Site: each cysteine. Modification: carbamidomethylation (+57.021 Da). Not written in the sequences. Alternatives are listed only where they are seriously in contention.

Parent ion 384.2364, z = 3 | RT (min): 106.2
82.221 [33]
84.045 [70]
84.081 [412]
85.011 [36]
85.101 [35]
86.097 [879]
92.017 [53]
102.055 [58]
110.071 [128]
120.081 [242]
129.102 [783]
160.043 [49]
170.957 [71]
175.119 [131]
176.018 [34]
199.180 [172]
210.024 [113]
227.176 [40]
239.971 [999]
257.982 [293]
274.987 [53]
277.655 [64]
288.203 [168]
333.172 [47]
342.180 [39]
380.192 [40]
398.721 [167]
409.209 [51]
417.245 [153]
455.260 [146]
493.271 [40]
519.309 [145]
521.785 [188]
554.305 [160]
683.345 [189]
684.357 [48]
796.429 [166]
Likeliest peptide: LKLLEHELR
How sure: 99%
Modified residues: none; Chemical formula: C52H91N15O14; Error: +0.3 ppm; Intensity explained: 49%; Backbone bonds with an ion: 8 of 8; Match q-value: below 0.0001; Protein: ATPase family AAA domain-containing protein 3A homolog (bor, Q9VEX6); Position in protein: 192-200; Observed mass: 1149.687 Da
Annotated peaks: 175.119 y1, 288.203 y2, 417.245 y3, 554.305 y4, 277.655 y4++, 683.345 y5, 342.180 y5++, 796.429 y6, 398.721 y6++, 455.260 y7++, 519.309 y8++, 333.172 y5-H2O++, 380.192 int. LEH, 84.045 imm(E-H2O), 84.081 imm(K-NH3), 86.097 imm(L/I), 102.055 imm(E), 110.071 imm(H)

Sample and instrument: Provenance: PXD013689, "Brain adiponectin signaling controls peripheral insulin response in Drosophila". In terms of species, the sample is from Drosophila melanogaster. Anti-Myc µMACS immunoprecipitation from whole larval lysate, SDS elution, trypsin digestion, nanoLC-MS/MS on EASY-nLC 1000 with Q Exactive Plus; Mascot/Proline identification, spectral-count quantification with an edgeR negative-binomial test. Experimental condition: material: whole larvae lysate; extract: anti-Myc immunoprecipitation. The protease here was trypsin.